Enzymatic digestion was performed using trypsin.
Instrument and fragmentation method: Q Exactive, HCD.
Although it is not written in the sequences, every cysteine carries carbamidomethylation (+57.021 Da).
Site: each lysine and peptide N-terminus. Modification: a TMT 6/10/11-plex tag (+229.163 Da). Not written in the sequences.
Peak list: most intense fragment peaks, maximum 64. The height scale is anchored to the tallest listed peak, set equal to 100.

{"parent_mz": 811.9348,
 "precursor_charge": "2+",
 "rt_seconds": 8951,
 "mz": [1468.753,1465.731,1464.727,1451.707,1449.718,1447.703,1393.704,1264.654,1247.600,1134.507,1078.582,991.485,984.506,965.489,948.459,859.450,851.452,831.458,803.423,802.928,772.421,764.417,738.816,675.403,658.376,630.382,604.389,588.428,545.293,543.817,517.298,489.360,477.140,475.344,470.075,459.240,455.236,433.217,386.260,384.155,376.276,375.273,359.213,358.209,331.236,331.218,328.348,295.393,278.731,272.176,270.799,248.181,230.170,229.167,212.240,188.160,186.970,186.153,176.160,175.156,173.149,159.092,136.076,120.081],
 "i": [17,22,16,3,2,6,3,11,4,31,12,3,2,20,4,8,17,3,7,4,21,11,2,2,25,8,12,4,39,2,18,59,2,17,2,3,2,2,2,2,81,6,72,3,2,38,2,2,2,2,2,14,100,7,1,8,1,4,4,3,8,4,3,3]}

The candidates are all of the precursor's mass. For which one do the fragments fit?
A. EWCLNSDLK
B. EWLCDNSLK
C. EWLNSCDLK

EWLNSCDLK, option C.

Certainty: confident, 99%
Marked peaks:
- 159.092: Imm-W
- 230.170: cleaved tag
- 331.218: a1
- 359.213: b1
- 376.276: y1
- 477.140: int(NSCD)
- 489.360: y2
- 517.298: a2
- 545.293: b2
- 604.389: y3
- 630.382: a3
- 658.376: b3
- 764.417: y4
- 772.421: b4
- 802.928: precursor-H2O++
- 803.423: precursor-NH3++
- 831.458: a5
- 851.452: y5
- 859.450: b5
- 948.459: y6-NH3
- 965.489: y6
- 1078.582: y7
- 1134.507: b7
- 1247.600: b8
- 1264.654: y8